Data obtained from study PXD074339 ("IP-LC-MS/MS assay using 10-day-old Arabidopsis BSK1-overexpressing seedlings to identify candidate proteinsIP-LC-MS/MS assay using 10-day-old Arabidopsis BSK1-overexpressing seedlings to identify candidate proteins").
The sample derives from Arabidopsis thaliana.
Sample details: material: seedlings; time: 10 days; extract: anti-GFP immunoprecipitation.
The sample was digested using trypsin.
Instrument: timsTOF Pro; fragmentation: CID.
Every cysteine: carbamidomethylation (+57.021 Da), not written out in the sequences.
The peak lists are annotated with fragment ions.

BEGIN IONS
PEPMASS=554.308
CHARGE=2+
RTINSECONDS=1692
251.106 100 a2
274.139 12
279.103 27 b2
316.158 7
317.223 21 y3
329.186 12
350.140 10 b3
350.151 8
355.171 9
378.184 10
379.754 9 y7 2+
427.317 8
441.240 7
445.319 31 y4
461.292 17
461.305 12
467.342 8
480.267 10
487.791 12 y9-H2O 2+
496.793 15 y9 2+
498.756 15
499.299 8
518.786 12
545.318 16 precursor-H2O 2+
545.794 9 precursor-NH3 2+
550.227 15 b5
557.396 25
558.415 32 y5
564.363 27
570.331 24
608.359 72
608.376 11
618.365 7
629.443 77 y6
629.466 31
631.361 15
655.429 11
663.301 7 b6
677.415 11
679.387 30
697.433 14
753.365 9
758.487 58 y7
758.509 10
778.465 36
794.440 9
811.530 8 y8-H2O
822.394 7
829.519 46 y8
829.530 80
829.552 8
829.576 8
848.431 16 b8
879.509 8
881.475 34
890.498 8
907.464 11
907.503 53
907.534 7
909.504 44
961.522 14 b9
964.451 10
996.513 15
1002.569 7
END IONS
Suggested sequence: DYAEAIKGIK - secure, 99%
Monoisotopic mass: 1106.5972 Da
Bonds covered: 9 of 9
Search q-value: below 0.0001
Observed mass: 1106.601 Da
Order taken from the database: none